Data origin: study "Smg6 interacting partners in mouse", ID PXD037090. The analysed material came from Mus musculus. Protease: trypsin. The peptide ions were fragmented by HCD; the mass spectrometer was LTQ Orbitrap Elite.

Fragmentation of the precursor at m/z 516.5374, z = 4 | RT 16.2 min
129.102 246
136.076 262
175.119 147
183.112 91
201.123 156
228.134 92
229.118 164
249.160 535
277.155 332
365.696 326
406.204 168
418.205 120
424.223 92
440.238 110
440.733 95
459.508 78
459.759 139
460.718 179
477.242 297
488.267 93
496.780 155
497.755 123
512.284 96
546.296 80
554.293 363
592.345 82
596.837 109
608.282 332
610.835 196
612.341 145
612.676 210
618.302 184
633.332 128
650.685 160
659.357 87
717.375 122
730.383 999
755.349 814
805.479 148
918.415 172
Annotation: 730.383 -> y6, 554.293 -> b10^2, 365.696 -> y6^2, 612.676 -> y16^3 iso1, 610.835 -> b11^2, 229.118 -> b2, 650.685 -> y17^3, 201.123 -> a2, 175.119 -> y1, 612.341 -> y16^3, 459.759 -> y16^4 iso1, 633.332 -> y5, 418.205 -> y3, 512.284 -> parent-NH3^4, 440.733 -> b8^2, 488.267 -> b9-H2O^2, 592.345 -> y10^2, 546.296 -> y4, 459.508 -> y16^4
Assignment: LDSGKELHINLIPSKQDR (99%)
Mods: none | Calculated monoisotopic mass: 2062.1171 Da | Precursor mass error: +1.6 ppm | Matched intensity: 45% | Backbone bonds with an ion: 10 of 17 | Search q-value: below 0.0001 | From protein: Heat shock protein HSP 90-alpha (Hsp90aa1, P07901) | Neutral mass: 2062.120 Da
Likely interfering peptide: IYFMAGSSR, charge 2, m/z 516.25; its peaks: 277.155 -> b2, 406.204 -> y4, 424.223 -> b3, 477.242 -> y5, 608.282 -> y6, 755.349 -> y7, 918.415 -> y8